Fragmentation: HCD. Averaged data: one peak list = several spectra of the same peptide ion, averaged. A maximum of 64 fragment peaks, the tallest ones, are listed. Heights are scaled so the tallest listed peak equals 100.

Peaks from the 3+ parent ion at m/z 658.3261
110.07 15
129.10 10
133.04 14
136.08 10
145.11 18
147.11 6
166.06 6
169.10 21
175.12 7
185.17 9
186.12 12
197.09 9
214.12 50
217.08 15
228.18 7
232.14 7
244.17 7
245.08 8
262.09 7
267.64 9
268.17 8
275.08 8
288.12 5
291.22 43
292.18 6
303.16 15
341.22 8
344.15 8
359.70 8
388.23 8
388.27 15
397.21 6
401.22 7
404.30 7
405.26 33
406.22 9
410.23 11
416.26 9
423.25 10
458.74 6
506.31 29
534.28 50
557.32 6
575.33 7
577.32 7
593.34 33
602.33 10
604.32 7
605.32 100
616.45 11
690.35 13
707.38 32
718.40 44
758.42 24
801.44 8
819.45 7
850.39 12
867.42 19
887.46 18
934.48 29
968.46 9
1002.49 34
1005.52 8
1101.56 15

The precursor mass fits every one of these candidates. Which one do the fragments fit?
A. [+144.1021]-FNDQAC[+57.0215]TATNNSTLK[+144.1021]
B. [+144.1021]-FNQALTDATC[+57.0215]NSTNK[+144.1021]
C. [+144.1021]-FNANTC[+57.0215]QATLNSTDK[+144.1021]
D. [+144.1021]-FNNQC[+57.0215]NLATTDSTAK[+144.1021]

Choice B ([+144.1021]-FNQALTDATC[+57.0215]NSTNK[+144.1021]). Matched ions (b and y): 4 for A, 15 for B, 3 for C and 3 for D.

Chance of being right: 0.99
Ions assigned:
| m/z | ion |
|---|---|
| 133.04 | imm C(cam) |
| 145.11 | intact tag |
| 217.08 | int. TD |
| 262.09 | int. TC[+57.0215] |
| 275.08 | int. C[+57.0215]N |
| 288.12 | int. TDA |
| 291.22 | y1 |
| 292.18 | b1 |
| 388.23 | y2-17 |
| 405.26 | y2 |
| 406.22 | b2 |
| 506.31 | y3 |
| 534.28 | b3 |
| 575.33 | y4-18 |
| 577.32 | a4 |
| 593.34 | y4 |
| 605.32 | b4 |
| 690.35 | y5-17 |
| 707.38 | y5 |
| 718.40 | b5 |
| 801.44 | b6-18 |
| 819.45 | b6 |
| 850.39 | y6-17 |
| 867.42 | y6 |
| 934.48 | b7 |
| 968.46 | y7 |
| 1005.52 | b8 |